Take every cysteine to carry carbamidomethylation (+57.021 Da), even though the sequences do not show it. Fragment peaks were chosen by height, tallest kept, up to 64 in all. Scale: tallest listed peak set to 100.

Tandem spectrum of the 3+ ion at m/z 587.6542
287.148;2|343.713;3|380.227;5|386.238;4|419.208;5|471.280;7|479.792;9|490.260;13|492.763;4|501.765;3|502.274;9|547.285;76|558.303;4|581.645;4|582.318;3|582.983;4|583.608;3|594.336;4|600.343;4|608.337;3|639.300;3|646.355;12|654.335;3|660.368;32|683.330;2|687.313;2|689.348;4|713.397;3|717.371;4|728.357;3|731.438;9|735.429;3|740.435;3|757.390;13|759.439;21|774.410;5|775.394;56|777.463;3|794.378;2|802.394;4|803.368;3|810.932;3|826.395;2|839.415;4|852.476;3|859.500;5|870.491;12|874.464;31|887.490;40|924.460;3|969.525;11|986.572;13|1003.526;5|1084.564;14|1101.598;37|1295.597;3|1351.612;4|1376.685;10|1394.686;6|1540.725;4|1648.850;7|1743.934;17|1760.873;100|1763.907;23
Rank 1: [Formyl]-KTKPYIQVDIGGGQTK (low) or K[Formyl]TKPYIQVDIGGGQTK (very low) or KTK[Formyl]PYIQVDIGGGQTK (very low) or KT[Formyl]KPYIQVDIGGGQTK (very low)
Same sequence; the site is what is uncertain.
Source protein: Endoplasmic reticulum chaperone BiP (Hspa5, P20029)
Position in protein: 124-139
Species: Mus musculus
Observed mass: 1759.941 Da
Annotated peaks (best match): 380.227 = b6++, 386.238 = b3, 490.260 = y5, 492.763 = y10-H2O++, 501.765 = y10++, 547.285 = y6, 558.303 = y11++, 581.645 = p-H2O+++, 646.355 = b5, 660.368 = y7, 757.390 = b14++, 759.439 = b6, 775.394 = y8, 859.500 = a7, 874.464 = y9, 887.490 = b7, 969.525 = b8-NH3, 986.572 = b8, 1084.564 = b9-NH3, 1101.598 = b9

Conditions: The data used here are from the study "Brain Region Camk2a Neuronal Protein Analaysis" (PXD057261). The origin of the sample is Mus musculus. Brain tissue sonicated in urea/SDS lysis buffer, lipid and nucleic acid removal, pre-clearing, enrichment of azide-labelled proteins on DBCO agarose beads, digestion, desalting; nanoElute C18 25 cm, 32 min gradient, timsTOF Pro DDA-PASEF. Sample conditions: extract: BONCAT-labelled protein enrichment (DBCO beads). Proteins were cut into peptides with trypsin. Acquired on timsTOF Pro.